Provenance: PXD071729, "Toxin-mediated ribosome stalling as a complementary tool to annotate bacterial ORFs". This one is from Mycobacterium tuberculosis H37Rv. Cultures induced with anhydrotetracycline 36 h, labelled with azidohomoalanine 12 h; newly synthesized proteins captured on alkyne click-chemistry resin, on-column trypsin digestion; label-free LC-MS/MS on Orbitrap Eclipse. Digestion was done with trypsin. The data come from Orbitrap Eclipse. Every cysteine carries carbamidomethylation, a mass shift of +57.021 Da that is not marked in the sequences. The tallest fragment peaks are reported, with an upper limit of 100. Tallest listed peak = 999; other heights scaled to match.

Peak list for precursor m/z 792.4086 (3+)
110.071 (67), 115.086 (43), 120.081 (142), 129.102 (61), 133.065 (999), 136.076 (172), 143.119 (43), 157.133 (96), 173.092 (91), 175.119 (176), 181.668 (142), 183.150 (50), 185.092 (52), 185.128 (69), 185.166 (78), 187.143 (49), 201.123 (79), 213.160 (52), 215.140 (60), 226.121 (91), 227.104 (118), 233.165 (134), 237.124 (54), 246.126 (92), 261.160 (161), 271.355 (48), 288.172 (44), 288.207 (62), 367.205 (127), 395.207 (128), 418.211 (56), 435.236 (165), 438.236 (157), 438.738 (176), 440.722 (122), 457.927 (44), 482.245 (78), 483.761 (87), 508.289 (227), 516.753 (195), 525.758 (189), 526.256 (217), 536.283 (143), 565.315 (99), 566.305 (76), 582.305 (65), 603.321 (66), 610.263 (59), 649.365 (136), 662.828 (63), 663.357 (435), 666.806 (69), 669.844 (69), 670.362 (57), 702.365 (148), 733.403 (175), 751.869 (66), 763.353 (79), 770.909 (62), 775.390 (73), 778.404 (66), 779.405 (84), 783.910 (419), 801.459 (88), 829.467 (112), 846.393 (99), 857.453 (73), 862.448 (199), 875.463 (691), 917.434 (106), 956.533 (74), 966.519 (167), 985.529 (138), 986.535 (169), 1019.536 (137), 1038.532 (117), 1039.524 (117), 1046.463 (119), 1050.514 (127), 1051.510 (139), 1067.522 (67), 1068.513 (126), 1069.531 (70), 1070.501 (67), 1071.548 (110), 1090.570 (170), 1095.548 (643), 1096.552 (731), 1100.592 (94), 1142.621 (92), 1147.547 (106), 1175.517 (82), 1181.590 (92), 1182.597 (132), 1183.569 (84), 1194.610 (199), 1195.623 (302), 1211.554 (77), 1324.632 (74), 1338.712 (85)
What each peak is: 175.12: y1, 435.24: y3, 536.28: y4, 649.37: y5, 778.40: y6, 875.46: y7, 438.24: y7^2+, 1038.53: y8, 1095.55: y9, 1194.61: y10, 395.21: b4, 508.29: b5, 565.32: b6, 733.40: b8, 367.21: b8^2+, 440.72: b9^2+, 1068.51: b11, 1181.59: b12, 1019.54: b20^2+, 418.21: y3-NH3, 857.45: y7-H2O, 482.25: b10-H2O^2+, 1050.51: b11-H2O, 525.76: b11-H2O^2+, 582.31: b12-H2O^2+, 226.12: internal GPA, 110.07: imm H, 136.08: imm Y, 438.74: y7^2+ iso1, 526.26: b11-H2O^2+ iso1, 1051.51: b11-H2O iso1, 1096.55: y9 iso1, 1182.60: b12 iso1
Interpretation: HGTVIGPAM(+15.99)TSLVGYPELTPYR - 99%
Mass error: +2.0 ppm
Backbone bonds with an ion: 16 of 21
From protein: Possible carboxylase (Rv1722, P71980)
Organism: Mycobacterium tuberculosis
Precursor neutral mass: 2374.204 Da
Residues the ladder does not order: H1-V4, P7-A8, T10-S11